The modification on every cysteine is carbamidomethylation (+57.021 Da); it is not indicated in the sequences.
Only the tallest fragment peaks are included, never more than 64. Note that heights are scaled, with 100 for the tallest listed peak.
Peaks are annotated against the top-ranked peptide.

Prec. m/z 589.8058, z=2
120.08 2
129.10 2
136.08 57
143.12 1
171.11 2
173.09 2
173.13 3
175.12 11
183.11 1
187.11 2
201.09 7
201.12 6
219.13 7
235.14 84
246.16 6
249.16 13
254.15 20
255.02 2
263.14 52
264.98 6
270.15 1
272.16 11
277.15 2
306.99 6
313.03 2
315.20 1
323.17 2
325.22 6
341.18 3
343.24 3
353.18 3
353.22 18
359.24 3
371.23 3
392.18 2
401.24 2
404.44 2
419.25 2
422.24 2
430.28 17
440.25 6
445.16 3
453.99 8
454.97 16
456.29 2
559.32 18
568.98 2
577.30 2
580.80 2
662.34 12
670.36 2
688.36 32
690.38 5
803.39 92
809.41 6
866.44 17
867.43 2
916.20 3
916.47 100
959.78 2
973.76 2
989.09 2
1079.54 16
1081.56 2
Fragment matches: 136.08 is imm Y; 173.09 is internal-EA-CO; 175.12 is y1+; 201.09 is internal-EA; 235.14 is a2+; 246.16 is y2+; 249.16 is internal-YI-CO; 263.14 is b2+; 277.15 is internal-YI; 359.24 is y3+; 392.18 is internal-YID; 430.28 is y4+; 445.16 is internal-DEEA; 559.32 is y5+; 580.80 is p-H2O++; 670.36 is y6-H2O+; 688.36 is y6+; 803.39 is y7+; 916.47 is y8+; 1079.54 is y9+
Possible identities: {"VYIDEEALAR": "99%"}
PTMs: none
Calculated mass: 1177.5979 Da
From protein: Laforin (EPM2A, O95278)
Residues: 303-312
Taxon: Homo sapiens
Observed mass: 1177.597 Da
Order not shown by the fragments: none

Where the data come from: Organism of origin: Homo sapiens. Fragmentation technique: HCD.